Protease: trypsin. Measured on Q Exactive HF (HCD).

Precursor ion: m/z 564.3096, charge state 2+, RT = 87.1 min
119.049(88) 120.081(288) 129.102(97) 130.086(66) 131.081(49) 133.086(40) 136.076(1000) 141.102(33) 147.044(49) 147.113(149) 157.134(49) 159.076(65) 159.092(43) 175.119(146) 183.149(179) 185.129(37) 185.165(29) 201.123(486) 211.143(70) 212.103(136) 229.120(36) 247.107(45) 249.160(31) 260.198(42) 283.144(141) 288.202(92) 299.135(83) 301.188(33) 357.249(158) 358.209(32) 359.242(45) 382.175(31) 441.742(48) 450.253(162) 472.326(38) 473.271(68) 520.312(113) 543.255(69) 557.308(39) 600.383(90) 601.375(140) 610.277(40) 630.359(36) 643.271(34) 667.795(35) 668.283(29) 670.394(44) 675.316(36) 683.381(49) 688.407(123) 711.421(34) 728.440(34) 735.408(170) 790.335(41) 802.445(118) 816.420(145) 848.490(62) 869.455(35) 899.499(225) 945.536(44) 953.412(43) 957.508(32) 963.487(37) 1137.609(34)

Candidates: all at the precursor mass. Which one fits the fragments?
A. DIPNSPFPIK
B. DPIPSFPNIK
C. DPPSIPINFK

Option: A; peptide: DIPNSPFPIK.

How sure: 0.99
Ions assigned: 120.081 is F immonium | 129.102 is y1-H2O+ | 130.086 is y1-NH3+ | 147.113 is y1+ | 201.123 is a2+ | 229.120 is b2+ | 260.198 is y2+ | 299.135 is internal PNS | 301.188 is y5++ | 357.249 is y3+ | 358.209 is internal FPI | 441.742 is y8-NH3++ | 450.253 is y8++ | 543.255 is internal PNSPF | 601.375 is y5+ | 670.394 is y6-H2O+ | 688.407 is y6+ | 802.445 is y7+ | 899.499 is y8+ | 963.487 is b9-H2O+